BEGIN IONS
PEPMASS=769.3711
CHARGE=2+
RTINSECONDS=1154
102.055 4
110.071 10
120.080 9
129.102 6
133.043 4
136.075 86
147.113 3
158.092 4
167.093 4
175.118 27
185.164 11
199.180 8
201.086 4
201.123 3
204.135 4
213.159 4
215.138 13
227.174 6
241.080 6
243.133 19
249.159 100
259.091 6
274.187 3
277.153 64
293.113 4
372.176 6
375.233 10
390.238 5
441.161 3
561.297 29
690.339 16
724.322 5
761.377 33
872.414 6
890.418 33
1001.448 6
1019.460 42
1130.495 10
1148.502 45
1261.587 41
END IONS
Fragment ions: 249.159 -> a2; 136.075 -> Y immonium; 277.153 -> b2; 1148.502 -> y10; 1019.460 -> y9; 1261.587 -> y11; 761.377 -> y7; 890.418 -> y8; 561.297 -> y5; 175.118 -> y1; 243.133 -> internal LE; 690.339 -> y6; 215.138 -> internal LE-28; 1130.495 -> y10-18; 375.233 -> y3; 199.180 -> internal LL-28; 259.091 -> internal EE; 241.080 -> internal EE-18; 227.174 -> internal LL; 372.176 -> internal LEE; 872.414 -> y8-18; 1001.448 -> y9-18; 390.238 -> b3; 158.092 -> y1-17; 201.086 -> internal EA; 102.055 -> E immonium; 274.187 -> y2; 201.123 -> internal TV
Peptide call: YLLEEEAEGETVR
Confidence in the match: confident
Modifications: none | Elemental formula: C66H104N16O26 | Precursor mass error: -2.0 ppm | Share of listed intensity explained: 90% | Backbone bonds with an ion: 10 of 12 | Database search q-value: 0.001 | Protein: NACHT, LRR and PYD domains-containing protein 3 (Nlrp3, Q8R4B8) | Location: 530-542 | Species: Mus musculus | Order not shown by the fragments: Y1-L2, G9-E10

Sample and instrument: Sample from Mus musculus. The proteins had been digested by trypsin. Spectra from Q Exactive HF, fragmentation method HCD.